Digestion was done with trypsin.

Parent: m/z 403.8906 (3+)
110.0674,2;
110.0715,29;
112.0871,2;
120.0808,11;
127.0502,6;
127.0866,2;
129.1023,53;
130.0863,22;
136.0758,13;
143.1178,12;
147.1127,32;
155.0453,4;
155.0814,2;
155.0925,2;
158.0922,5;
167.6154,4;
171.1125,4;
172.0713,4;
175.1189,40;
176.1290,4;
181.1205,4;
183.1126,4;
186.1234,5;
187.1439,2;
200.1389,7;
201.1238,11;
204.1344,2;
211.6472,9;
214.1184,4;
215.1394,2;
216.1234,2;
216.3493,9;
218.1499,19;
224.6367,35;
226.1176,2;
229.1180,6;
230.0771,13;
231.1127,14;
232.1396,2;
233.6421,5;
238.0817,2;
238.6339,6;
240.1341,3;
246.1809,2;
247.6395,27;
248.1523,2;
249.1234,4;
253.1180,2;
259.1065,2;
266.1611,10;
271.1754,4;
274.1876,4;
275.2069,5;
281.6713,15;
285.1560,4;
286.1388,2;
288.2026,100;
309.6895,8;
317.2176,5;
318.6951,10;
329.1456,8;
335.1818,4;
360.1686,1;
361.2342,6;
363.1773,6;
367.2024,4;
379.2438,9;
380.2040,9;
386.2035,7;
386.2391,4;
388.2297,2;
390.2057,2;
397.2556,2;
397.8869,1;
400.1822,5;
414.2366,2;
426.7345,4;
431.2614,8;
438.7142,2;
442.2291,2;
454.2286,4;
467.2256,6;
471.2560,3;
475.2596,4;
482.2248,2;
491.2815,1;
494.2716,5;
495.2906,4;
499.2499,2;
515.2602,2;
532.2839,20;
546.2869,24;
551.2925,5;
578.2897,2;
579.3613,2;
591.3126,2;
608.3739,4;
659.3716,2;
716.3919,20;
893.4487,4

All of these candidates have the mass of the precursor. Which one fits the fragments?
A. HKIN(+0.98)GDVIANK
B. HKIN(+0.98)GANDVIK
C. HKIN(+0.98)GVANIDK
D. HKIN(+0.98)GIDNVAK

Answer: D

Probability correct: 99%
Peaks accounted for:
y1 147.1127
y2 218.1499
y3 317.2176
y4 431.2614
y5 546.2869
y6 659.3716
y7 716.3919
b2 266.1611
b3 379.2438
b4 494.2716
b4++ 247.6395
b5 551.2925
b7++ 390.2057
b8 893.4487
b10++ 532.2839
y1-H2O 129.1023
y1-NH3 130.0863
y2-H2O 200.1389
y2-NH3 201.1238
y4-NH3 414.2366
b2-H2O 248.1523
b3-H2O 361.2342
b3-H2O++ 181.1205
b4-H2O++ 238.6339
b8-NH3++ 438.7142
precursor-H2O+++ 397.8869
NVA internal 285.1560
IN(+0.98)G internal 286.1388
DNV internal 329.1456
GIDN internal 400.1822
IDNV internal 442.2291
imm. H 110.0715